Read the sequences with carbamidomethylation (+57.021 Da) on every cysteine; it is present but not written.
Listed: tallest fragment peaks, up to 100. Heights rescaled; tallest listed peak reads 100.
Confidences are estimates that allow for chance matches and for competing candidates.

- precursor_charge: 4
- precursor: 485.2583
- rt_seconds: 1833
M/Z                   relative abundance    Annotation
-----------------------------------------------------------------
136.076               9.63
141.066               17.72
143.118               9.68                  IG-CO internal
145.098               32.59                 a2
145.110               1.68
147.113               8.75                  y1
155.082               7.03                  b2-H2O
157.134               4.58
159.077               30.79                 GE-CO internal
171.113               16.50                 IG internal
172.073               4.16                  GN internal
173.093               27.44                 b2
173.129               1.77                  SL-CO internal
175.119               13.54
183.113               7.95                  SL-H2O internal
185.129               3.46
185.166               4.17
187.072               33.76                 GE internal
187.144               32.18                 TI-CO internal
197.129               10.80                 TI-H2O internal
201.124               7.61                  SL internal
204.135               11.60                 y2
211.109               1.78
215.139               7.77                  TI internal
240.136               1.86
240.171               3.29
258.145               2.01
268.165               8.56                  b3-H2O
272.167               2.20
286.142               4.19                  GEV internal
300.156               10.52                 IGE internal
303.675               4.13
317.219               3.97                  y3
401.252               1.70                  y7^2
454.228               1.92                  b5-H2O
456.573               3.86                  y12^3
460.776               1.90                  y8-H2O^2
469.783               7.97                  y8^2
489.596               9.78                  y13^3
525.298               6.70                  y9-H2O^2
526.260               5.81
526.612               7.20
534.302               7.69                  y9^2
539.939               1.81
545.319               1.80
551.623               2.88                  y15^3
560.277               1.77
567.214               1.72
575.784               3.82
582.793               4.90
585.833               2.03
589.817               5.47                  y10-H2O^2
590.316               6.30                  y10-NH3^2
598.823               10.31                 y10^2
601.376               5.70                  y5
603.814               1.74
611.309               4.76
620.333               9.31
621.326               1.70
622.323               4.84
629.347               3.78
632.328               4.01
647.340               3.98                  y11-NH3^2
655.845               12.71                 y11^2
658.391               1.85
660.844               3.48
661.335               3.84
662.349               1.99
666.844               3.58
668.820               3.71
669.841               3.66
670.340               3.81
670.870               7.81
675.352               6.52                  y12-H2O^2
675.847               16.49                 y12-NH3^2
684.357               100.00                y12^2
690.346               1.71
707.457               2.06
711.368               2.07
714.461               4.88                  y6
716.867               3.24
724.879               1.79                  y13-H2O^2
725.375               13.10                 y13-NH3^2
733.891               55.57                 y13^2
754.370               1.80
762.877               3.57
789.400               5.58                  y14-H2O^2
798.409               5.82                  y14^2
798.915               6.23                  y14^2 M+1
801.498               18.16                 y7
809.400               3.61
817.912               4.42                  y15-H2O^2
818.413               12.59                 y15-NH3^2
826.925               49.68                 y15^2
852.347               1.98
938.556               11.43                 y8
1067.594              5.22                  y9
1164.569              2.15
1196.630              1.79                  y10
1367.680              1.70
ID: ATIGEVGNEEHSLRQIGK
Match confidence: 99%
PTMs: none
Calculated monoisotopic mass: 1936.9967 Da
Precursor mass error: +3.8 ppm
Matched intensity: 78%
Cleavages seen: 15 of 17
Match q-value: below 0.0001
Neutral mass: 1937.004 Da
Order not fixed by the main ion series: A1-T2, R14-Q15

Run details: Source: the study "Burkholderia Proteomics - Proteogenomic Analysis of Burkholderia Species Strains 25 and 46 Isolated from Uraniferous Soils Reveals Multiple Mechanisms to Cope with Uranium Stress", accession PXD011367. The sample analysed here came from Burkholderia sp. H5.7(2011). Conditions of this sample: strain: SRS-46; genome: SAMN08567954; material: cells; treatment: untreated (no uranium); dose: 0 µM uranium; time: 1 day; medium: 4 M medium with 0.04% yeast extract. Enzymatic digestion was performed using trypsin. Acquisition was done on Q Exactive.